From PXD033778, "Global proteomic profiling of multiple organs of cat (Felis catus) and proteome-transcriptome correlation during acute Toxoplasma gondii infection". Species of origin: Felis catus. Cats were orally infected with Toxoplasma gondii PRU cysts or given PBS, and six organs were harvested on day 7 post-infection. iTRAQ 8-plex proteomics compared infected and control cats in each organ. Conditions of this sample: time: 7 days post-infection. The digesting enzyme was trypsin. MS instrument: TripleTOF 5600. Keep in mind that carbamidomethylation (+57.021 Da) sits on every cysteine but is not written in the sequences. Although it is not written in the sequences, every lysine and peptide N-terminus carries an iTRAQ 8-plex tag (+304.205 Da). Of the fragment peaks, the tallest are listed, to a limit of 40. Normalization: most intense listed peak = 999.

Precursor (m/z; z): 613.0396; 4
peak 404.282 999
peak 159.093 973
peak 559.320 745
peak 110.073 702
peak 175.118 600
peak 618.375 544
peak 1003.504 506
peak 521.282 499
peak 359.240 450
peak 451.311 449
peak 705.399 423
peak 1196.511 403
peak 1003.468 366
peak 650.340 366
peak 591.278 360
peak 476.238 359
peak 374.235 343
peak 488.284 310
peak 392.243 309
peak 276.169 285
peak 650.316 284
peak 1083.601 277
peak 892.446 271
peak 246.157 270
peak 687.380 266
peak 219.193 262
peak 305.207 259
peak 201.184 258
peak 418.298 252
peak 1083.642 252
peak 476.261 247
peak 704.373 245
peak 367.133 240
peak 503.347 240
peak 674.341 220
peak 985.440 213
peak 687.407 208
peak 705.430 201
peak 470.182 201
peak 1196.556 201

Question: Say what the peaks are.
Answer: y_1 (175.118), y_2 (246.157), y_3 (359.240), y_4 (488.284), y_5 (559.320), y_6 (674.341), y_9 (1003.504), b_1 (392.243), b_2 (521.282), b_3 (650.340), b_7 (1196.511), DNH internal (367.133), H immonium (110.073), W immonium (159.093)

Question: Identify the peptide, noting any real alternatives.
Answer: SEEWMDNHLPMTDAELAR [99%]

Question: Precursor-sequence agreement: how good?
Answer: Error -2.6 ppm vs. calculated m/z 613.0412.

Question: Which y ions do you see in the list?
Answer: y1, y2, y3, y4, y5, y6 and y9.